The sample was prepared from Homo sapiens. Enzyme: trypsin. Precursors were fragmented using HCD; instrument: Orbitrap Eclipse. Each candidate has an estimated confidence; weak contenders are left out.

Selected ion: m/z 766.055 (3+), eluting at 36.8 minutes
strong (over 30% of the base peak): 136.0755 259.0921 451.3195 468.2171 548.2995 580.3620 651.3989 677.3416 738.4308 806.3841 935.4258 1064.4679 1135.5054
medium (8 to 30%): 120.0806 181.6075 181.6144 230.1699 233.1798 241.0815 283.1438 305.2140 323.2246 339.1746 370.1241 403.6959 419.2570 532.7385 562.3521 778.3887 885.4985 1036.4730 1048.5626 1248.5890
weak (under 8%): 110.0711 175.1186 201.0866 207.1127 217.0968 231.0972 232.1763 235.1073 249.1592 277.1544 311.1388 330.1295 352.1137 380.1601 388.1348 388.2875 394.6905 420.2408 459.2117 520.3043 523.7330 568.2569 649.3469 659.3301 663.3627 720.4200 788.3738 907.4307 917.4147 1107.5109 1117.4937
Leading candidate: [TMTpro]-NEEEEEAIYFSAEK[TMTpro]
Probability correct: 99%
Alternative assignments: none close
PTMs: a TMTpro tag on the N-terminus and a TMTpro tag on K14
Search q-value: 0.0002
From protein: Stromal interaction molecule 2 (STIM2, Q9P246)
Residues: 573-586
Organism: Homo sapiens
Fragment assignments: b7 = 1135.5054, b4 = 806.3841, b3 = 677.3416, b5 = 935.4258, y1 = 451.3195, b6 = 1064.4679, y2 = 580.3620, EE internal = 259.0921, y4 = 738.4308, immonium Y = 136.0755, y3 = 651.3989, b2 = 548.2995, EE-H2O internal = 241.0815, y5 = 885.4985, b8 = 1248.5890, immonium F = 120.0806, cleaved tag = 305.2140, YF-CO internal = 283.1438, b1 = 419.2570, y6 = 1048.5626, EEE-H2O internal = 370.1241, y2-H2O = 562.3521, a6 = 1036.4730, a4 = 778.3887, EEE internal = 388.1348, a2 = 520.3043, a7 = 1107.5109, YF internal = 311.1388, EA internal = 201.0866, a5 = 907.4307, b7-H2O = 1117.4937, b4-H2O = 788.3738, FS-H2O internal = 217.0968, y4-H2O = 720.4200, EE-CO internal = 231.0972, b5-H2O = 917.4147, a3 = 649.3469, FS-CO internal = 207.1127, IY-CO internal = 249.1592, b3-H2O = 659.3301, EEA internal = 330.1295, FS internal = 235.1073, IY internal = 277.1544